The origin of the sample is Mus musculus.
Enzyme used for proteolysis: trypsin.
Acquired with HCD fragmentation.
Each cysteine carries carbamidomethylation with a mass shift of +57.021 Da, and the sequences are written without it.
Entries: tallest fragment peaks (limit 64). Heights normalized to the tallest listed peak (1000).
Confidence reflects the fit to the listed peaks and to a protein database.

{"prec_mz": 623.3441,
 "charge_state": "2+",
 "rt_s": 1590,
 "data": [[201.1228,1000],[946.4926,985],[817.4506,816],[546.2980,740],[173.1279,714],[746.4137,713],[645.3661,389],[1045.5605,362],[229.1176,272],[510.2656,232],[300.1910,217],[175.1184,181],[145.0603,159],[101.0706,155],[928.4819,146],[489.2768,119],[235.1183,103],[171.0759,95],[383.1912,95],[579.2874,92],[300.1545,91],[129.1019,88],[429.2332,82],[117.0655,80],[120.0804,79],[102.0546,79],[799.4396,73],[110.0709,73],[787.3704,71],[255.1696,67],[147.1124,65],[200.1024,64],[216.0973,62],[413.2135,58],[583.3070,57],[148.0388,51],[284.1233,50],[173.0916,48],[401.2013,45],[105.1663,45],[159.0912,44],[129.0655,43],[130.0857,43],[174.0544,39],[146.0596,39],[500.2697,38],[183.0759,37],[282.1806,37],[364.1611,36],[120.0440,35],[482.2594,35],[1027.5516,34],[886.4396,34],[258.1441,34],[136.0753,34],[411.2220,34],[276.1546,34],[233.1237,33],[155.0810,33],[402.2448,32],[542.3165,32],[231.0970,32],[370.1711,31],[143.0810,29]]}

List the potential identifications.
SLVEATVGSQVR
P(correct): 99%

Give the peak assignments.
175.1184 y1 +R
402.2448 y3 +QV
489.2768 y4 +S
546.2980 y5 +G
645.3661 y6 +V
746.4137 y7 +T
817.4506 y8 +A
946.4926 y9 +E
1045.5605 y10 +V
201.1228 b2 +SL
300.1910 b3 +V
429.2332 b4 +E
500.2697 b5 +A
799.4396 y8-H2O
928.4819 y9-H2O
1027.5516 y10-H2O
282.1806 b3-H2O
411.2220 b4-H2O
482.2594 b5-H2O
583.3070 b6-H2O
173.1279 a2
117.0655 internal GS-CO
145.0603 internal GS
155.0810 internal AT-H2O
173.0916 internal AT
216.0973 internal SQ
229.1176 internal VE
258.1441 internal TVG
300.1545 internal VEA
401.2013 internal VEAT
101.0706 imm(Q)
102.0546 imm(E)

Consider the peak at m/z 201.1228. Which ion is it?
m/z 201.1228 is b2: the first 2 residues (SL), charge 1+.

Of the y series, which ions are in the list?
y1, y3, y4, y5, y6, y7, y8, y9 and y10.